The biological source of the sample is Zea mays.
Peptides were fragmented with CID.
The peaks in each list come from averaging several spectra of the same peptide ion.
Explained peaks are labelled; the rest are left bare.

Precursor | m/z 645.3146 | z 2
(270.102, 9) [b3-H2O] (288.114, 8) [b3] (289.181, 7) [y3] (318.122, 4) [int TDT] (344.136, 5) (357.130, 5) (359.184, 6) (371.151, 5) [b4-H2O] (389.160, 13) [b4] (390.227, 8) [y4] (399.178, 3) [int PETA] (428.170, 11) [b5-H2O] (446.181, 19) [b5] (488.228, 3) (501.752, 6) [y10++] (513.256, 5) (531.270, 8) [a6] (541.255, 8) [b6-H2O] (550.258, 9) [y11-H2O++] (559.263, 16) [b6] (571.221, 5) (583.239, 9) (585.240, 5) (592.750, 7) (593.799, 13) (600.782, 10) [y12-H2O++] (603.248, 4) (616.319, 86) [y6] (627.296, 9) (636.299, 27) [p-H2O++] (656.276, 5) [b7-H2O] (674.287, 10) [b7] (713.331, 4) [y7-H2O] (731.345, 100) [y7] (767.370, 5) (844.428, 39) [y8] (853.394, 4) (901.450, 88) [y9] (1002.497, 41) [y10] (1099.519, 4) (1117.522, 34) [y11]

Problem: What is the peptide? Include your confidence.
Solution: ATDTGIDPETAAK (very strong)

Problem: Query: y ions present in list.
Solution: y3, y4, y6, y7, y8, y9, y10 and y11.

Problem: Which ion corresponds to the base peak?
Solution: The ion observed at m/z 731.345 is y7. It represents the last 7 residues (DPETAAK), charge 1+.

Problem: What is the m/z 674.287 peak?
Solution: The peak at m/z 674.287 comes from b7, that is, the first 7 residues (ATDTGID), charge 1+.